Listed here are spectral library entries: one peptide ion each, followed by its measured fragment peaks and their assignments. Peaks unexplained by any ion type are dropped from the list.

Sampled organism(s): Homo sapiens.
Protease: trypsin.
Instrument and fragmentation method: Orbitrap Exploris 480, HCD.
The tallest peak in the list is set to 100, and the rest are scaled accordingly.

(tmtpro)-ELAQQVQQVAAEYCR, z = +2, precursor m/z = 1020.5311
112.087|26 [immonium R-NH3], 136.076|45 [immonium Y], 158.093|18 [y1-NH3], 175.119|94 [y1]
305.214|91 [intact tag], 356.192|24 [int(QQV)], 406.263|57 [a1], 434.257|100 [b1]
441.191|27 [y3], 547.341|46 [b2], 618.378|61 [b3], 746.439|27 [b4]
874.497|36 [b5], 973.564|28 [b6], 1067.490|28 [y9], 1166.557|29 [y10]
1422.680|29 [y12], 1493.720|29 [y13], 1606.808|38 [y14]
Match probability: 99%

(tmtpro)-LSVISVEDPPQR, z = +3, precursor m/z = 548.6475
112.087|1 [immonium R-NH3], 158.092|2 [y1-NH3], 159.113|15 [int(SV-CO)], 175.119|16 [y1]
183.113|4 [int(IS-H2O)], 187.108|4 [int(SV)], 201.124|4 [int(IS)], 226.119|4 [int(PQ)]
229.119|1 [int(VE)], 249.145|4 [y4++], 286.151|2 [y2-NH3], 303.177|2 [y2]
305.215|14 [intact tag], 323.172|2 [int(PPQ)], 383.204|5 [y3-NH3], 390.304|4 [a1]
400.230|8 [y3], 418.299|15 [b1], 477.335|3 [a2], 479.273|4 [y4-H2O]
480.256|10 [y4-NH3], 487.320|13 [b2-H2O], 497.283|100 [y4], 505.331|42 [b2]
576.404|10 [a3], 586.388|10 [b3-H2O], 604.399|36 [b3], 612.310|1 [y5]
717.483|8 [b4], 741.353|2 [y6], 786.504|11 [b5-H2O], 804.515|5 [b5]
840.418|1 [y7], 927.453|4 [y8]
Match probability: 99%

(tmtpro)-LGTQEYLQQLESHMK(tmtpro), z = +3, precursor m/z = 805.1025
110.071|57 [immonium H], 136.076|100 [immonium Y], 197.104|4 [int(SH-CO)], 214.155|5 [int(LQ-CO)]
225.098|10 [int(SH)], 240.098|7 [int(QE-H2O)], 242.150|11 [int(LQ)], 257.124|6 [int(QQ)]
258.109|7 [int(QE)], 293.114|5 [int(EY)], 305.215|31 [intact tag], 360.213|12 [y3++]
370.209|6 [int(LQQ)], 390.304|9 [a1], 403.729|4 [y4++], 418.298|25 [b1]
451.320|65 [y1], 475.320|10 [b2], 548.373|4 [a3], 558.358|4 [b3-H2O]
576.367|24 [b3], 582.360|49 [y2], 704.426|33 [b4], 719.418|18 [y3]
833.468|89 [b5], 917.484|6 [y5-H2O], 935.491|11 [y5], 968.536|11 [a6]
996.533|43 [b6], 1048.577|10 [y6], 1109.616|22 [b7], 1159.613|4 [y7-NH3]
1176.638|4 [y7], 1237.672|9 [b8], 1287.669|4 [y8-NH3], 1365.739|5 [b9]
Match probability: 99%

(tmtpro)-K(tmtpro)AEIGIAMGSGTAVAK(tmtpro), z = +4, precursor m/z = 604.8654
141.066|6 [int(GT-H2O)], 143.118|13 [int(IG-CO)], 145.061|4 [int(GS)], 145.097|3 [int(TA-CO)]
159.077|3 [int(GT)], 171.113|8 [int(IG)], 173.092|4 [int(TA)], 305.215|19 [intact tag]
451.320|58 [y1], 469.302|19 [b3++], 522.357|86 [y2], 525.844|11 [b4++]
554.354|79 [b5++], 610.896|69 [b6++], 621.426|27 [y3], 646.415|100 [b7++]
692.462|7 [y4], 711.936|17 [b8++], 740.446|15 [b9++], 783.965|6 [b10++]
803.468|3 [b11-H2O++], 812.472|6 [b11++], 853.992|7 [b12-H2O++], 1107.707|3 [b5]
Match probability: 99%